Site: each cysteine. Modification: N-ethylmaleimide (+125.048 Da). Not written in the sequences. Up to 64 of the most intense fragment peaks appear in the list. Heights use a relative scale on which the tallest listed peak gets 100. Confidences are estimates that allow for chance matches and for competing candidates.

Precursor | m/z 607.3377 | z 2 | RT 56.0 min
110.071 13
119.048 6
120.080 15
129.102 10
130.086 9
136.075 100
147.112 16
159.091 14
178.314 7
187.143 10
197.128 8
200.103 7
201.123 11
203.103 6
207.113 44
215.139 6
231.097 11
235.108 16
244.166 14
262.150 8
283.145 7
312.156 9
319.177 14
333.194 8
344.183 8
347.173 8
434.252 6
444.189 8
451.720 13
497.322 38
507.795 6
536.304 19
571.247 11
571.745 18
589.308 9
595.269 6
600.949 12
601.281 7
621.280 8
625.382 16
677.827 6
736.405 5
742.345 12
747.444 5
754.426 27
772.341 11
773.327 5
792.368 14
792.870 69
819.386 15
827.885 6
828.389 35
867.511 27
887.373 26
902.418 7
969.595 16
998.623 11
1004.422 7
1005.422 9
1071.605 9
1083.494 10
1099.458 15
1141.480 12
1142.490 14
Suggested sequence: AAGFLEQPPRK
Assignment confidence: 0.99
Competing matches: none
Modified residues: none | Elemental formula: C55H88N16O15 | Calculated mass: 1212.6615 Da | Precursor mass error: -0.5 ppm | Explained intensity: 26% | Backbone bonds with an ion: 7 of 10 | Measured neutral mass: 1212.661 Da | Residues whose order the peaks leave open: P8-R10
Peak assignments:
110.071 13 none
119.048 6 none
120.080 15 imm. F
129.102 10 y1-H2O+
130.086 9 y1-NH3+
136.075 100 none
147.112 16 y1+
159.091 14 none
178.314 7 none
187.143 10 none
197.128 8 none
200.103 7 b3+
201.123 11 none
203.103 6 none
207.113 44 none
215.139 6 none
231.097 11 none
235.108 16 none
244.166 14 none
262.150 8 none
283.145 7 none
312.156 9 none
319.177 14 a4+
333.194 8 none
344.183 8 none
347.173 8 b4+
434.252 6 y7++
444.189 8 none
451.720 13 none
497.322 38 y4+
507.795 6 y8++
536.304 19 y9++
571.247 11 none
571.745 18 none
589.308 9 b6+
595.269 6 none
600.949 12 none
601.281 7 none
621.280 8 none
625.382 16 y5+
677.827 6 none
736.405 5 y6-H2O+
742.345 12 none
747.444 5 none
754.426 27 y6+
772.341 11 none
773.327 5 none
792.368 14 none
792.870 69 none
819.386 15 none
827.885 6 none
828.389 35 none
867.511 27 y7+
887.373 26 none
902.418 7 none
969.595 16 none
998.623 11 none
1004.422 7 none
1005.422 9 none
1071.605 9 y9+
1083.494 10 none
1099.458 15 none
1141.480 12 none
1142.490 14 none

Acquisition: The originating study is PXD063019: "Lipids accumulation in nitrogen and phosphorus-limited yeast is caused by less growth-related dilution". Organisms in this study: Yarrowia lipolytica and Rhodotorula toruloides. Experimental condition: strain: IFO0880; material: cells; method: label-free data-dependent acquisition, Orbitrap Fusion Lumos. Protein digestion was performed with trypsin. Frag. method: HCD.